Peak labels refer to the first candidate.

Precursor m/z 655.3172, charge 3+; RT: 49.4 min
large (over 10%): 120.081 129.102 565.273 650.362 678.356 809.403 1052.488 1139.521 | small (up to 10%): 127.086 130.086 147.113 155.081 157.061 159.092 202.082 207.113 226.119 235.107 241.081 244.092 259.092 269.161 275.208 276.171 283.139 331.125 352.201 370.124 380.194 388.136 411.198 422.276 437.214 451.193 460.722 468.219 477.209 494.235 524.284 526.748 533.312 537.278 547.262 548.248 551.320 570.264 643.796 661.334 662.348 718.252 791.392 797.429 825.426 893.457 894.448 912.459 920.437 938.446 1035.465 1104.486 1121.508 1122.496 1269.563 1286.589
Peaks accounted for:
y1 +K	147.113
y2 +K	275.208
y3 +F	422.276
y4 +E	551.320
y6 +EE	809.403
y7 +E	938.446
y8 +N	1052.488
y8++	526.748
y9 +S	1139.521
y9++	570.264
y10 +F	1286.589
y10++	643.796
b2 +PG	155.081
b4 +PQ	380.194
b5 +G	437.214
b6 +G	494.235
b7 +A	565.273
b8 +I	678.356
b9 +F	825.426
b10 +S	912.459
y1-H2O	129.102
y1-NH3	130.086
y4-H2O	533.312
y5-H2O	662.348
y6-H2O	791.392
y7-H2O	920.437
y7-H2O++	460.722
y8-NH3	1035.465
y9-H2O	1121.508
y9-NH3	1122.496
y10-NH3	1269.563
b6-NH3	477.209
b7-H2O	547.262
b7-NH3	548.248
b8-NH3	661.334
b10-H2O	894.448
a2	127.086
a4	352.201
a7	537.278
a8	650.362
a9	797.429
internal SN	202.082
internal FS-CO	207.113
internal PQ	226.119
internal FS	235.107
internal EE-H2O	241.081
internal NE	244.092
internal EE	259.092
internal FK	276.171
internal GPQ	283.139
internal SNE	331.125
internal EEE-H2O	370.124
internal EEE	388.136
internal PQGGA	411.198
internal PQGGAI	524.284
immonium F	120.081
Rank 1: PGPQGGAIFSNEEEEFKK (99%)
PTMs: none; Molecular formula: C87H130N22O30; Explained intensity: 96%; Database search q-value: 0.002; Neutral mass: 1962.930 Da; Termini: one end was not made by the enzyme; Order taken from the database: P1-G2, P3-Q4

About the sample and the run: The sample: organism: Metallosphaera javensis and Candidatus Micrarchaeota ARM-1; material: whole cells; treatment: co-culture with symbiont ARM-1. Proteins were digested with trypsin. Acquisition details: instrument Orbitrap Exploris 480, fragmentation HCD.